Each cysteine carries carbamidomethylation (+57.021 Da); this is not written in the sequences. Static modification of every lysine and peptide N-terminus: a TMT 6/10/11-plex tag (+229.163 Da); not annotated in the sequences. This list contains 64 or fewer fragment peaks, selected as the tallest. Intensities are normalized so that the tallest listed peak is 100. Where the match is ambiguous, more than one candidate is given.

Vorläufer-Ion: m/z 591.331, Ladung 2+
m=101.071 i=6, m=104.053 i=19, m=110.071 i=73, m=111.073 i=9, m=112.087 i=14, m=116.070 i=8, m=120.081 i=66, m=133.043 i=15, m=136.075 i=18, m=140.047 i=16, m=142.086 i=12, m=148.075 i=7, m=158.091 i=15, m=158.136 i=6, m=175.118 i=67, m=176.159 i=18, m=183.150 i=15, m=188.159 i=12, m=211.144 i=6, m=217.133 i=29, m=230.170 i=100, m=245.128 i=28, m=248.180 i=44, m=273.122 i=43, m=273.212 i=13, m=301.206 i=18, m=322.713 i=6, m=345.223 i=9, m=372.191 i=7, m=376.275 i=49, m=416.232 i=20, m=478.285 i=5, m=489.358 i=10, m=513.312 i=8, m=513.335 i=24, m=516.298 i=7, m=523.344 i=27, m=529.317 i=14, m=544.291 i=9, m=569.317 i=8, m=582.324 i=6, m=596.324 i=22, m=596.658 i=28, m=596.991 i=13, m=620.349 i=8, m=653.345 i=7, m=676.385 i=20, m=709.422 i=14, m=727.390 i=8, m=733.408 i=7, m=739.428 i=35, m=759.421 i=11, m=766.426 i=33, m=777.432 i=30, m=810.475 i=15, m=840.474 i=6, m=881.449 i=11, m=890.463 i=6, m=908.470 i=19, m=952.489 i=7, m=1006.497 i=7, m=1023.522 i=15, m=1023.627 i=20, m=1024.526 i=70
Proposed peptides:
1. ADLFTMVR | confident, 99%
Modifications: only the fixed ones | Calculated mass: 1180.6477 Da | Explained intensity: 40% | Cleavages seen: 7 of 7 | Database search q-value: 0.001 | Protein: Acetylserotonin O-methyltransferase (NEMVEDRAFT_v1g179511, A7RLU9) | Residues: 251-258 | Observed mass: 1180.647 Da
Interpreted peaks: y1 +R 175.118 | y5 653.345 | y6 +L 766.426 | y7 +D 881.449 | b1 +A 301.206 | b2 +D 416.232 | b3 +L 529.317 | b4 +F 676.385 | b5 +T 777.432 | b6 +M 908.470 | y1-NH3 158.091 | y4-NH3(2+) 245.128 | b5-H2O 759.421 | b6-H2O 890.463 | a1 273.212 | p-H2O(2+) 582.324 | imm(M) 104.053 | imm(R-NH3) 112.087 | imm(F) 120.081 | whole tag 230.170

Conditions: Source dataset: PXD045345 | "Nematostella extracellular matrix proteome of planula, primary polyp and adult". Organism of origin: Nematostella vectensis. The proteins had been digested by trypsin. Spectra from Q Exactive.